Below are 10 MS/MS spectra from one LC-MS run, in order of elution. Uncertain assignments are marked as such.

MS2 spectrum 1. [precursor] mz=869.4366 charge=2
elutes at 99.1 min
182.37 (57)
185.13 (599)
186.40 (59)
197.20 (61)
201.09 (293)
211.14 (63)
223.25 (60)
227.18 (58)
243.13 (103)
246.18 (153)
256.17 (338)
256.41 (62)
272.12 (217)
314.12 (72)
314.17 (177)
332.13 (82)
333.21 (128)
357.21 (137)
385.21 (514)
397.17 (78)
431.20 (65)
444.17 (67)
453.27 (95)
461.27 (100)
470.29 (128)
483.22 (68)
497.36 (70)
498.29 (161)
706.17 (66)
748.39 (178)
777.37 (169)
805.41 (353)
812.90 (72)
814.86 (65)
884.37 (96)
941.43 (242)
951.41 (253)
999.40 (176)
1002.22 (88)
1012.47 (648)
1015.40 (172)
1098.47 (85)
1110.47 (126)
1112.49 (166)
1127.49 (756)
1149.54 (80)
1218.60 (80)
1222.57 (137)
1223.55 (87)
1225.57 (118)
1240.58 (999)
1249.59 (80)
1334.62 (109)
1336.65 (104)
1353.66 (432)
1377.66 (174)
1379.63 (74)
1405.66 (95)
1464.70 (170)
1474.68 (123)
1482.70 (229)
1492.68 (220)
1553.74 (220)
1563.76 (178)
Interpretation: LAAELLDASNEQGASVK + a sodium ion in place of a proton (+21.982 Da) (site open)
Match confidence: 90%
Not ruled out: none
Protein's organism: Chlorobaculum tepidum
Ion assignments:
185.13  b2
201.09  AE internal
227.18  LL internal
243.13  EL internal
246.18  y2
256.17  b3
272.12  AAE internal
314.17  AEL internal
333.21  y3
357.21  a4
385.21  b4
461.27  y5
470.29  a5
498.29  b5
777.37  y15^2+
941.43  y9
1012.47  y10
1110.47  y11-NH3
1127.49  y11
1149.54  b11
1222.57  y12-H2O
1223.55  y12-NH3
1240.58  y12
1334.62  b13
1353.66  y13
1377.66  a14
1405.66  b14
1464.70  y14-H2O
1474.68  b15-H2O
1482.70  y14
1492.68  b15
1553.74  y15

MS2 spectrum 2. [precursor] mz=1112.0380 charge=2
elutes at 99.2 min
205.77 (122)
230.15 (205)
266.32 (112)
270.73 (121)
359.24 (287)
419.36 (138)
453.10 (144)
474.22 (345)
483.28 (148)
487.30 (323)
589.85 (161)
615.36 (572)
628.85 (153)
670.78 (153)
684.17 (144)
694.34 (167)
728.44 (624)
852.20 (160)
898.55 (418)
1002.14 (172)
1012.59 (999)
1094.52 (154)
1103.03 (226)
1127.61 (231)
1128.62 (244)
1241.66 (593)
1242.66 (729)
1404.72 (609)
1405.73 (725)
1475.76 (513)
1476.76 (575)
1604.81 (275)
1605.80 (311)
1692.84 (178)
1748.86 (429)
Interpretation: KTEDGSEAYNDNGILQQAIR selected as M+1
Match confidence: 99%
Not ruled out: none
Protein's organism: Chlorobaculum tepidum
Ion assignments:
230.15  b2
359.24  y3
474.22  b4
487.30  y4
615.36  y5
728.44  y6
898.55  y8
1012.59  y9
1103.03  p-NH3^2+
1127.61  y10
1128.62  y10 isotope
1241.66  y11
1242.66  y11 isotope
1404.72  y12
1405.73  y12 isotope
1475.76  y13
1476.76  y13 isotope
1604.81  y14
1748.86  y16

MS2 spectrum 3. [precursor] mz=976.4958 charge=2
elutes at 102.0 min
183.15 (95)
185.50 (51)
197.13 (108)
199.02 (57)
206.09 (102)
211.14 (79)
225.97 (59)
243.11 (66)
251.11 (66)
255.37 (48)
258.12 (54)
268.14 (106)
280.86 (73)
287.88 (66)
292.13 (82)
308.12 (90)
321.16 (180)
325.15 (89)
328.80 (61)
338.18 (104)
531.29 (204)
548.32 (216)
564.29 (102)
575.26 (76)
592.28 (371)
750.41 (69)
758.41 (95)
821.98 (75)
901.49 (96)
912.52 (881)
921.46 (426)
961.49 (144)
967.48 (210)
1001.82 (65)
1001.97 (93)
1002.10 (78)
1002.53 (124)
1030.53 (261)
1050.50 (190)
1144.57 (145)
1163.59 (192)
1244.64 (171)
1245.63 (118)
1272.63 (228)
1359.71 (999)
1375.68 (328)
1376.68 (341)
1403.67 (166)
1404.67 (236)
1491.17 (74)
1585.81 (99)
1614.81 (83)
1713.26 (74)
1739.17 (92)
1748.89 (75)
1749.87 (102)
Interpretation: SGYQRPVIEGGQMPIYR selected as M+1
Match confidence: 99%
Not ruled out: none
Protein's organism: Chlorobaculum tepidum
Ion assignments:
183.15  PI-CO internal
197.13  PV internal
211.14  PI internal
243.11  GGQ internal
292.13  YQ internal
308.12  b3
321.16  y2-NH3
338.18  y2
531.29  y4-NH3
548.32  y4
564.29  a5
575.26  b5-NH3
592.28  b5
758.41  y13^2+
901.49  b8
921.46  y8
967.48  p-NH3^2+
1030.53  b9
1050.50  y9
1144.57  b11
1163.59  y10
1244.64  y11-H2O
1245.63  y11-NH3
1272.63  b12
1359.71  y12
1375.68  a13
1376.68  a13 isotope
1403.67  b13
1404.67  b13 isotope

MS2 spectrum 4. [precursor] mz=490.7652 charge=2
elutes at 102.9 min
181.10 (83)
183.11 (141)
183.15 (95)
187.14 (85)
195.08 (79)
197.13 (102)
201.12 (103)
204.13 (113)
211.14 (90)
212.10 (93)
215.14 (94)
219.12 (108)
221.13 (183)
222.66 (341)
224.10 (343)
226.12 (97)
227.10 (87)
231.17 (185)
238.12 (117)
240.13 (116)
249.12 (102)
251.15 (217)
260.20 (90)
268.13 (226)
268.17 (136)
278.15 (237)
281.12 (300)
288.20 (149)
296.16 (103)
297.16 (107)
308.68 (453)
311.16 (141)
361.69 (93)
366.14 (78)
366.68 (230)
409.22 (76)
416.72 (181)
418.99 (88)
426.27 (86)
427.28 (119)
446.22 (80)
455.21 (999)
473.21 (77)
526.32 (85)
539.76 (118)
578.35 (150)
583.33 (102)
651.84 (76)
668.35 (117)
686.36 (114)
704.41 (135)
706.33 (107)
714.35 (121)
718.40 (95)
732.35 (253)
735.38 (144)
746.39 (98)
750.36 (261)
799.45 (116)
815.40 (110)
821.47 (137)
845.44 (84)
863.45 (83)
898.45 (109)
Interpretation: HLGM(+15.99)PPTLV
Match confidence: 95%
Not ruled out: none
Protein's organism: Chlorobaculum tepidum
Termini: one end was not made by the enzyme
Ion assignments:
231.17  y2
251.15  b2
278.15  PPT-H2O internal
296.16  PPT internal
366.68  b7-H2O^2+
455.21  b4
526.32  y5
686.36  b7-CH4SO
732.35  b7-H2O
750.36  b7
799.45  b8-CH4SO
845.44  b8-H2O
863.45  b8

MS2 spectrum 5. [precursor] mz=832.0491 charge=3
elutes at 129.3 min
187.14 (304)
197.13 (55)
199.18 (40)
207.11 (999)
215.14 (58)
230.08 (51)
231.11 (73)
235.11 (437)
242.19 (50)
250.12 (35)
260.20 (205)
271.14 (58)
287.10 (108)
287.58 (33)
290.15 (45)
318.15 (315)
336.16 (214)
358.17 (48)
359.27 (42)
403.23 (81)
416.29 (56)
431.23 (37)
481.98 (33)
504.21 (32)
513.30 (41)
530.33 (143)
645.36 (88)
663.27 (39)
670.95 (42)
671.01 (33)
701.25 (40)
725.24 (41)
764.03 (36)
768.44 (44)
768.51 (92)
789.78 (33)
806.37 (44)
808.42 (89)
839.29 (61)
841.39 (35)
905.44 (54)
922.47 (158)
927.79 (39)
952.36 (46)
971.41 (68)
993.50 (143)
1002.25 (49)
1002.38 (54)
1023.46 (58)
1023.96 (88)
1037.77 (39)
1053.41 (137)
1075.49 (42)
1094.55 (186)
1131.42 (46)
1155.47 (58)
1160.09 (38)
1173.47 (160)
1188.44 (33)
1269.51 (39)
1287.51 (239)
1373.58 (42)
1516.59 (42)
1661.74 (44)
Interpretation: SFTIGDNVDSDNITANYDNGVLK plus a sodium ion in place of a proton (+21.982 Da), site not determined
Match confidence: 90%
Not ruled out: none
Protein's organism: Chlorobaculum tepidum
Ion assignments:
187.14  TI-CO internal
197.13  TI-H2O internal
207.11  a2
215.14  TI internal
230.08  DN internal
235.11  b2
242.19  y2-H2O
260.20  y2
271.14  NGV internal
287.10  DNG internal
318.15  b3-H2O
336.16  b3
359.27  y3
416.29  y4
431.23  b4-H2O
513.30  y5-NH3
530.33  y5
645.36  y6
808.42  y7
905.44  y8-NH3
922.47  y8
971.41  b9
993.50  y9
1023.46  y19^2+
1023.96  y19^2+ isotope
1094.55  y10
1155.47  b11-H2O
1173.47  b11
1269.51  b12-H2O
1287.51  b12

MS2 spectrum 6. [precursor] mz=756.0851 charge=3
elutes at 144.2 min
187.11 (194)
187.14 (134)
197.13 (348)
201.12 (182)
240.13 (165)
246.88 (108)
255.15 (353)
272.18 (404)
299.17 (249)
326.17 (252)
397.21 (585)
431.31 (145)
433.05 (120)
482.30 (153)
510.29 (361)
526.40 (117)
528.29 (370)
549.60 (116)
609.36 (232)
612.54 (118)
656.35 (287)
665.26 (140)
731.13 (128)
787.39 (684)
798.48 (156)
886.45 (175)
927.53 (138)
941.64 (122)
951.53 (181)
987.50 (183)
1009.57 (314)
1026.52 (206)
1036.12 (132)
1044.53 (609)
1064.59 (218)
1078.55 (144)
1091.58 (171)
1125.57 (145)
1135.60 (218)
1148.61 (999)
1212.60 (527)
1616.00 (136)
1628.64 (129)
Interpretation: GLQLKSPEGVLVGTVMQGGPAAR selected as M+1
Match confidence: 90%
Not ruled out: none
Protein's organism: Chlorobaculum tepidum
Ion assignments:
240.13  PAA internal
299.17  b3
528.29  y6
656.35  y7
787.39  y8
886.45  y9
987.50  y10
1009.57  b10
1026.52  y11-H2O
1044.53  y11

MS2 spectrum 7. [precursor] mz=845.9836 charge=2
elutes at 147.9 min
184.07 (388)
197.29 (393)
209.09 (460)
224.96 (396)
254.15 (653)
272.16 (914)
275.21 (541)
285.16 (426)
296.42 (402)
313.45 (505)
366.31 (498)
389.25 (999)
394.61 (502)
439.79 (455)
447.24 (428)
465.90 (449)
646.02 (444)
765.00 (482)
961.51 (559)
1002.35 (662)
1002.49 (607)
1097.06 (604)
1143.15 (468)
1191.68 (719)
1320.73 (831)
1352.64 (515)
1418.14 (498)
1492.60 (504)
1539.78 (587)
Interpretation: IGTVQQAIDYIVNKK selected as M+1
Match confidence: 55%
Not ruled out: none
Ion assignments:
254.15  b3-H2O
272.16  b3
275.21  y2
389.25  y3
1191.68  y10

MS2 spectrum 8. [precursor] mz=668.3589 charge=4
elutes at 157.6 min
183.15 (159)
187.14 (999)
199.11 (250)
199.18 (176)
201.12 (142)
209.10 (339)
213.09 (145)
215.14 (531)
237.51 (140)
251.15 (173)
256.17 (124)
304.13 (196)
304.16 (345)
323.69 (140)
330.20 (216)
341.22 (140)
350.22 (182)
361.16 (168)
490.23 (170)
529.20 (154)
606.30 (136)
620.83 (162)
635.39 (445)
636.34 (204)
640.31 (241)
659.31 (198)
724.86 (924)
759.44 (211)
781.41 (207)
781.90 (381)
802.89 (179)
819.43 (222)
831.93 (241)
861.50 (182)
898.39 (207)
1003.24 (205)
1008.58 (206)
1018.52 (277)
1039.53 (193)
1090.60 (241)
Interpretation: TLVLHAPQFTLIGTYVPRGDGEER selected as M+1
Match confidence: 90%
Not ruled out: none
Protein's organism: Chlorobaculum tepidum
Ion assignments:
187.14  a2
209.10  HA internal
215.14  b2
251.15  LH internal
304.16  y2
350.22  VLH internal
490.23  y4
635.39  b6
659.31  y12-H2O^2+
724.86  y13^2+
781.41  y14^2+
781.90  y14^2+ isotope
831.93  y15^2+
898.39  y8-NH3
1090.60  b20^2+

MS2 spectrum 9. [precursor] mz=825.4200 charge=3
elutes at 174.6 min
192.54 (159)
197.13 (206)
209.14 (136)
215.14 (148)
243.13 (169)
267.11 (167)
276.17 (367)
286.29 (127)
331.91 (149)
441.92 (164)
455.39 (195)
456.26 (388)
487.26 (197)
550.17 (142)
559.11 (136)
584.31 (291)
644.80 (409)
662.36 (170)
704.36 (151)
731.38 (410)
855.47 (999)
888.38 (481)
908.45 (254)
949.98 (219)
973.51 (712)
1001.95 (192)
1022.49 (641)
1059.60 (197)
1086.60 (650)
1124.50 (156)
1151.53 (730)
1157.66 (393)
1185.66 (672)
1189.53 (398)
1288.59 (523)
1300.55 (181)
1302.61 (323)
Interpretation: RLADQFLELVHENGFEVAETR selected as M+1
Match confidence: 99%
Not ruled out: none
Protein's organism: Chlorobaculum tepidum
Ion assignments:
215.14  LE-CO internal
243.13  LE internal
267.11  HE internal
276.17  y2
456.26  b4
487.26  b8^2+
584.31  b5
644.80  y11^2+
704.36  y6
731.38  b6
908.45  y8
949.98  b16^2+
973.51  b8
1022.49  y9
1086.60  b9
1151.53  y10
1157.66  a10
1185.66  b10
1288.59  y11

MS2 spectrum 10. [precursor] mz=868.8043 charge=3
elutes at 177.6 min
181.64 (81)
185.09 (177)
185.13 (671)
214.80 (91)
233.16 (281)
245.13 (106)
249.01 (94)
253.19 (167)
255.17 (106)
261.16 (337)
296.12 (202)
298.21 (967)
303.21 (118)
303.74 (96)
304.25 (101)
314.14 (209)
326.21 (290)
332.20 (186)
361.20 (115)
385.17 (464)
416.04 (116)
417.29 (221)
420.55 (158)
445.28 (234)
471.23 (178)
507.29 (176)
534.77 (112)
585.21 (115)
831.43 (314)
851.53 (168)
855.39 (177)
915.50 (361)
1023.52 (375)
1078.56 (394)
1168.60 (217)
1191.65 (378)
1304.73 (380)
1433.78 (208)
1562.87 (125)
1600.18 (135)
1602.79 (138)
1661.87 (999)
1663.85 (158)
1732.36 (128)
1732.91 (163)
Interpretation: ALLFIPSEAPMELLYNQGALEKR selected as M+1
Match confidence: 99%
Not ruled out: none
Protein's organism: Chlorobaculum tepidum
Ion assignments:
185.09  PS internal
185.13  b2
233.16  LF-CO internal
261.16  LF internal
296.12  PSE-H2O internal
298.21  b3
303.21  y2
314.14  PSE internal
385.17  PSEA internal
417.29  a4
445.28  b4
471.23  PMEL internal
831.43  y14^2+
915.50  y8
1023.52  y18^2+
1078.56  y9
1191.65  y10
1304.73  y11
1433.78  y12
1661.87  y14
1732.91  y15

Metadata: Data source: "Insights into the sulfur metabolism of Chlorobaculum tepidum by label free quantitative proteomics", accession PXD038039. The sample originates from Chlorobaculum tepidum TLS. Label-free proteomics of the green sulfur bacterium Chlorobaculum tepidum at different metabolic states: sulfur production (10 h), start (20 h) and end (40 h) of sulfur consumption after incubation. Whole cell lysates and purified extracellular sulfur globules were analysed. Sample conditions: material: whole cell lysate; time: 40 hours post incubation. Enzyme: trypsin. Method used for fragmentation: HCD.